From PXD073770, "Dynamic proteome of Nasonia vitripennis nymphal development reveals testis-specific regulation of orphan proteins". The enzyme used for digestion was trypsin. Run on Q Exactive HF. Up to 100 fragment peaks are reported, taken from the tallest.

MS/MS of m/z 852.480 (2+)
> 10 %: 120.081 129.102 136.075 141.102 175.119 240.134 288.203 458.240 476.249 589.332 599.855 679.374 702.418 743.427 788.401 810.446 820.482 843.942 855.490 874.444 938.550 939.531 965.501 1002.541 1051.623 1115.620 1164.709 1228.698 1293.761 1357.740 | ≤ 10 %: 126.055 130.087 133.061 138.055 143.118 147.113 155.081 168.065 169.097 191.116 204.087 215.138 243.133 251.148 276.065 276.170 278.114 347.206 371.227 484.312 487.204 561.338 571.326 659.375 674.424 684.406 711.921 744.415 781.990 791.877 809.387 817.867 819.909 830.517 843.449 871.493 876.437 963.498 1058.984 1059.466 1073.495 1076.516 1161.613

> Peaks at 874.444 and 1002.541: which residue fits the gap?
The two peaks differ by 128.097; this matches lysine (K), residue mass 128.095.

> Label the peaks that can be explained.
- y1, 175.119
- y2, 288.203
- y7, 874.444
- y8, 1002.541
- y9, 1115.620
- y10, 1228.698
- y11, 1357.740
- y11^2, 679.374
- y12^2, 743.427
- b3, 347.206
- b4, 476.249
- b5, 589.332
- b6, 702.418
- b7, 830.517
- y7-CH4SO, 810.446
- y9-CH4SO, 1051.623
- y10-CH4SO, 1164.709
- b4-H2O, 458.240
- b5-H2O, 571.326
- b6-H2O, 684.406
- a2, 191.116
- a5, 561.338
- a6, 674.424
- p-CH4SO^2, 820.482
- internal EL-CO, 215.138
- internal EL, 243.133
- internal FK, 276.170
- internal KEL, 371.227
- internal KELI, 484.312
- Imm-F, 120.081

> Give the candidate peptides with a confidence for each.
AFKELIKPVM[Oxidation]NELR [0.99]